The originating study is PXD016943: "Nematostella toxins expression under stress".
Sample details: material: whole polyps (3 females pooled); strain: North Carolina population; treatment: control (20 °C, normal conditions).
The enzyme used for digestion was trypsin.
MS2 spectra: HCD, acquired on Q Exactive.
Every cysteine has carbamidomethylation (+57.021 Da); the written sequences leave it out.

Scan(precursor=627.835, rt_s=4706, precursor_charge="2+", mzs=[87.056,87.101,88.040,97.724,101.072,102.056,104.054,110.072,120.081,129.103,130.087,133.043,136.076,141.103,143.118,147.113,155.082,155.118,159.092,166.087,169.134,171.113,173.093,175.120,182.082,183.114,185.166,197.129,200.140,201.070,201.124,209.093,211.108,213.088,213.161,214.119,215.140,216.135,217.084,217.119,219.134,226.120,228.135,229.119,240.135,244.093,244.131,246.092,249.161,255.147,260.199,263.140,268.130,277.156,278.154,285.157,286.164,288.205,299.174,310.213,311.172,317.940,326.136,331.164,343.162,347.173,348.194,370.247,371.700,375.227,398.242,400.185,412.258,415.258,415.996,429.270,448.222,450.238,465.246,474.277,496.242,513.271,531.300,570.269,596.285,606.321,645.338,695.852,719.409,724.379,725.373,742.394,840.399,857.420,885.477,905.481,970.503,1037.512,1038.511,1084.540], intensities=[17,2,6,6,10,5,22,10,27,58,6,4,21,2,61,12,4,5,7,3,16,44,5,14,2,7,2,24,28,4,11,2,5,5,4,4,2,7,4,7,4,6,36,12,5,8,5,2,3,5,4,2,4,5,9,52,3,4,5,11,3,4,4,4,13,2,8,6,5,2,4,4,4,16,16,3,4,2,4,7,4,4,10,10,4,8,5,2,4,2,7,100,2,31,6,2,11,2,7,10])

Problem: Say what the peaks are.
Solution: 147.113 = y1 +K | 278.154 = y2 +M | 474.277 = y4 +PV | 531.300 = y5 +G | 645.338 = y6 +N | 742.394 = y7 +P | 371.700 = y7²⁺ | 857.420 = y8 +D | 970.503 = y9 +L | 1084.540 = y10 +N | 171.113 = b2 +GI | 285.157 = b3 +N | 398.242 = b4 +L | 513.271 = b5 +D | 129.103 = y1-H2O | 130.087 = y1-NH3 | 725.373 = y7-NH3 | 840.399 = y8-NH3 | 268.130 = b3-NH3 | 496.242 = b5-NH3 | 143.118 = a2 | 370.247 = a4 | 155.082 = int. GP | 169.134 = int. PV-CO | 197.129 = int. PV | 200.140 = int. IN-CO | 201.124 = int. LD-CO | 213.088 = int. DP | 228.135 = int. IN | 229.119 = int. LD | 343.162 = int. NLD | 465.246 = int. PNGPV | 596.285 = int. PNGPVM | 87.056 = N immonium | 88.040 = D immonium | 104.054 = M immonium

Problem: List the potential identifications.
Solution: {"GINLDPNGPVMK": "99%"}

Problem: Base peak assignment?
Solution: The peak at m/z 742.394 is y7: the last 7 residues (PNGPVMK), charge 1+.

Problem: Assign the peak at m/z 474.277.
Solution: The peak at m/z 474.277 is the ion y4, which here means the last 4 residues (PVMK), charge 1+.